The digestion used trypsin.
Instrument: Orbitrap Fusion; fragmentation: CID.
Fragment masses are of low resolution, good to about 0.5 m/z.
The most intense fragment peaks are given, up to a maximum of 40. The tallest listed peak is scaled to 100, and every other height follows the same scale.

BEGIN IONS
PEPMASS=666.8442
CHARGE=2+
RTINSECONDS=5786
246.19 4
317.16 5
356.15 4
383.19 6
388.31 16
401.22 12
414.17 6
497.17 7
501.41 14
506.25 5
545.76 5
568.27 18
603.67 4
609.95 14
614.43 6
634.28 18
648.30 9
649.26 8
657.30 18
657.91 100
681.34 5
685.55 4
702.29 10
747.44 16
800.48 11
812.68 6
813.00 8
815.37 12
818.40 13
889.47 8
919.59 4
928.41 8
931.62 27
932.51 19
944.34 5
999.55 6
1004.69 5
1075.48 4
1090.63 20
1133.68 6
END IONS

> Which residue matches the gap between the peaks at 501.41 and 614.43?
The difference is 113.02, which corresponds to leucine or isoleucine (L/I), residue mass 113.08.

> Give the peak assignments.
p-H2O++ at 657.91, y4 at 388.31, y5 at 501.41, b8-NH3 at 815.37, y8++ at 401.22, y8 at 800.48, b7-NH3 at 702.29, b6 at 648.30, b9-NH3 at 928.41, y6 at 614.43, b10-NH3 at 999.55, y11 at 1133.68, y10 at 1004.69, y3 at 317.16, y7 at 685.55, y2 at 246.19

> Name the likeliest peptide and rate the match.
QAEGFDALLAAAR (confident)

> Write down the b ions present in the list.
b6.

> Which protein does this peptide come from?
Ribokinase (AB1Y20_011753, A0AB34IJ21), residues 233 to 245.

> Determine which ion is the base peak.
The annotation at m/z 657.91 is p-H2O++, which stands for the whole peptide after loss of water.

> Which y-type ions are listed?
y2, y3, y4, y5, y6, y7, y8, y10 and y11.